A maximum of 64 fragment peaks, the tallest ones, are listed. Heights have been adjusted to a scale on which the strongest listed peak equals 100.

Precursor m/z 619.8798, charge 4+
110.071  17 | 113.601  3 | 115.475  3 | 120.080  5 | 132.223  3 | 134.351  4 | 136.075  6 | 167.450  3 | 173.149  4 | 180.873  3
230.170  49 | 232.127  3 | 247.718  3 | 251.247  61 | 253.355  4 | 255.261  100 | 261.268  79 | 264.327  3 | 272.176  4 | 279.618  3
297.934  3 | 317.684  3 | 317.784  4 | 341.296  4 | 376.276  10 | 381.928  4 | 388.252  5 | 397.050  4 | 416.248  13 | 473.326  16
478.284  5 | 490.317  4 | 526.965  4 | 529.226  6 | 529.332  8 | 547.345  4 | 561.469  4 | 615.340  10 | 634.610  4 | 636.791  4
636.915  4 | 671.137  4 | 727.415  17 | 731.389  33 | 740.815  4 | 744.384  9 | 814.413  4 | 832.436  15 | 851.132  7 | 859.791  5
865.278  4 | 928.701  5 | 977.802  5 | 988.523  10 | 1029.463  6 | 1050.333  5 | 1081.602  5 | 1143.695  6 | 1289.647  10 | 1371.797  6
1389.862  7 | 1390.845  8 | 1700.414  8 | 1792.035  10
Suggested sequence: (tmt)-WISDTVGVSDK(tmt)K(tmt)PK(tmt)
Conf.: 99%
Molecular formula: C102[13C]16H194N22[15N]4O30 | Protein: Periplasmic divalent cation tolerance protein (MGAL_10B025491, A0A8B6HSX7) | Taxon: Mytilus galloprovincialis | Measured neutral mass: 2475.490 Da | Residues whose order the peaks leave open: S3-D4, V6-G7, V8-D10
Annotated peaks: y1 376.276; y2 473.326; b1 416.248; b2 529.332; b4 731.389; b5 832.436; b7 988.523; b10 1289.647; a1 388.252; cleaved tag 230.170

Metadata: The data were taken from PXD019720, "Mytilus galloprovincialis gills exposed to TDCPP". Taxon: Mytilus galloprovincialis. The digestion used trypsin. Recorded on LTQ Orbitrap Elite.